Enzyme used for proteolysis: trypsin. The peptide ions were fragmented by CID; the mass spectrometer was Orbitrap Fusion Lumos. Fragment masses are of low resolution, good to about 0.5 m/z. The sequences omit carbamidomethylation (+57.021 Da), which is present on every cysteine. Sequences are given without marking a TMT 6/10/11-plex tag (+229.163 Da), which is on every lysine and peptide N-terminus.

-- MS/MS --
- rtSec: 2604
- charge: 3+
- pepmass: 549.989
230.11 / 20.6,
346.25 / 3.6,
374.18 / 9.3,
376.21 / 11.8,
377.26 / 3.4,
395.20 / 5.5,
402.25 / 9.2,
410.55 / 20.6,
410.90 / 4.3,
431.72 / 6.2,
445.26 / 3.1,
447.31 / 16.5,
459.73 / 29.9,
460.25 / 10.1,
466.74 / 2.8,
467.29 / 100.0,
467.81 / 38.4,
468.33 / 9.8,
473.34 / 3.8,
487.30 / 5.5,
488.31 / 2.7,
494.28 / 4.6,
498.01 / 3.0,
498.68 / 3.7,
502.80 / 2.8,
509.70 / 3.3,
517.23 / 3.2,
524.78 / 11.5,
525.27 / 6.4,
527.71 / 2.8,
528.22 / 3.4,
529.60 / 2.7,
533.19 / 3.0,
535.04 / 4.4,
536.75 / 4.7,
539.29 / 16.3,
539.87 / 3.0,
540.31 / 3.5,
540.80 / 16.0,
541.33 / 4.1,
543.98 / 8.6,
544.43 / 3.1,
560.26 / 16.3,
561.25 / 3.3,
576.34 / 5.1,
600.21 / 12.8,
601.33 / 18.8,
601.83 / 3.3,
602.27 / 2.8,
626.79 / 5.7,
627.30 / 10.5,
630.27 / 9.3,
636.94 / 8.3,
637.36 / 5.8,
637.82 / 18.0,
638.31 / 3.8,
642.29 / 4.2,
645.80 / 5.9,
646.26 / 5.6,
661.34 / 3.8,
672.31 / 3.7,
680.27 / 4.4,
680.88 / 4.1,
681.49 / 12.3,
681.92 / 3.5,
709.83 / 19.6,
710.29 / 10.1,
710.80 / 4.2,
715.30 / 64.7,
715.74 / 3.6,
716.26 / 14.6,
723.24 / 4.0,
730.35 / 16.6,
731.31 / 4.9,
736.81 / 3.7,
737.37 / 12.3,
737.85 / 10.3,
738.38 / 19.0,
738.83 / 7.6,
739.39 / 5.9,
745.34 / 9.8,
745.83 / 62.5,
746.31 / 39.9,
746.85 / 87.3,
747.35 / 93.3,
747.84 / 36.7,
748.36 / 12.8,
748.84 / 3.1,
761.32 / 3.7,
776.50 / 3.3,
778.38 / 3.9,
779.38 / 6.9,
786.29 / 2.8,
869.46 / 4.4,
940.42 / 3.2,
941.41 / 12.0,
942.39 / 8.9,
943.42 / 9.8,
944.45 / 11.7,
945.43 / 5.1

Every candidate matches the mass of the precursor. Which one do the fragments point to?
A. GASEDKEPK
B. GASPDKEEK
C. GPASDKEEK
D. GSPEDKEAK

D, namely GSPEDKEAK. Matches among the b and y ions: 7 for A, 6 for B, 3 for C and 13 for D.

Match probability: 0.99
Fragment matches:
374.18,b2
376.21,y1
377.26,y1 iso1
447.31,y2
467.29,y4++
524.78,y5++
543.98,prec-H2O+++
576.34,y3
600.21,b4
601.33,b7++
636.94,b8++
637.82,y7++
681.49,y8++
715.30,b5